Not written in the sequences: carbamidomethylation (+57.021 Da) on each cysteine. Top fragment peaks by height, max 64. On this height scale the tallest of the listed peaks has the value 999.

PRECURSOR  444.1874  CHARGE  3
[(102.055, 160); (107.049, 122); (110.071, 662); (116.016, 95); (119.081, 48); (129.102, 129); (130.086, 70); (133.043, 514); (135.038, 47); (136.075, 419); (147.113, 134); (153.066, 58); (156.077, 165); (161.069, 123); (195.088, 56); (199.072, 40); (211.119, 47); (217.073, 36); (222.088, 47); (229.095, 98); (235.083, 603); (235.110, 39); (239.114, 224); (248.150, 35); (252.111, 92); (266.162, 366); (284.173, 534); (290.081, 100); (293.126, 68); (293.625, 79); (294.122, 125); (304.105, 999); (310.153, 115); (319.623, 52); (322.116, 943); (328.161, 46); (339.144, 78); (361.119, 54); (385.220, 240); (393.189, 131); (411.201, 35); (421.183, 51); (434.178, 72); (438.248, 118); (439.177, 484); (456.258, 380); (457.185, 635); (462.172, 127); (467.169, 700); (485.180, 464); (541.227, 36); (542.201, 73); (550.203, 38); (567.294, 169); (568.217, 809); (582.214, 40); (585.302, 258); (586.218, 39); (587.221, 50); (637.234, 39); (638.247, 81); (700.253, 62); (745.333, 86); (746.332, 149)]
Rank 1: not identified

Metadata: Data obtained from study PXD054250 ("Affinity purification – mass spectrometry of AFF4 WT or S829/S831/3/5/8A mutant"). The sample is from Homo sapiens. The sample: strain: HEK293T; material: cells; treatment: insulin; dose: 100 nM; time: 30 min; extract: anti-FLAG immunoprecipitation. Digestion protease: trypsin. Instrument of acquisition: Orbitrap Fusion Lumos. Note that fragments of known charge are reported as if singly charged.